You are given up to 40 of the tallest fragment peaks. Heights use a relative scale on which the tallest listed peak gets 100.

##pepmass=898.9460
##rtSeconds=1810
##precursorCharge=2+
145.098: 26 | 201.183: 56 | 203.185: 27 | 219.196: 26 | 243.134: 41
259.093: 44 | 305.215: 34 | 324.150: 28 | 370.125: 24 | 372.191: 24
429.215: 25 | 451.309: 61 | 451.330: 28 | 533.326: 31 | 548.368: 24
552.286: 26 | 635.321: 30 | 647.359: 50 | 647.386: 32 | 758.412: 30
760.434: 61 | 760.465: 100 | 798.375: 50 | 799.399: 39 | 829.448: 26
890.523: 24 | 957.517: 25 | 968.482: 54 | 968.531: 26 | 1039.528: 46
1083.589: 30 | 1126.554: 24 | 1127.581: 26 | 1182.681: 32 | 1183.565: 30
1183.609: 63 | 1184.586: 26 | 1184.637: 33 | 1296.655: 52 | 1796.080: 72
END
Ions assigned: 243.134: b2, 635.321: y6, 798.375: y7, 968.482: y9, 1039.528: y10, 1126.554: y11, 1183.565: y12, 1296.655: y13
Rank 1: IEEELGSAAVYAGANFR
P(correct): 0.99
Modifications: none
Intensity explained: 22%
Cleavages seen: 8 of 16
Source protein: phosphopyruvate hydratase (Ahy_B06g082926, A0A444YP26)
Position in protein: 422-438
Species: Arachis hypogaea
Neutral mass: 1795.877 Da
Residues whose order the peaks leave open: I1-E2, A9-V10, A12-R17

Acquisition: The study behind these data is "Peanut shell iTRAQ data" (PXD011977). The sample was obtained from Arachis hypogaea. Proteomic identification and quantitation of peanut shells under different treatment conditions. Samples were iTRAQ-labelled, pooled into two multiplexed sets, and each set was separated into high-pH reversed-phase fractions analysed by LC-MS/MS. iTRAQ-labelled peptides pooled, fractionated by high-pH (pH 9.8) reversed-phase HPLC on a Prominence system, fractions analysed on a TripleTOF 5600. Recorded for this sample: run type: fraction series; material: shell; extract: high-pH reversed-phase peptide fraction; itraq channels: mixed treatment conditions. Enzyme used for proteolysis: trypsin. The experiment used TripleTOF 5600 as its mass spectrometer.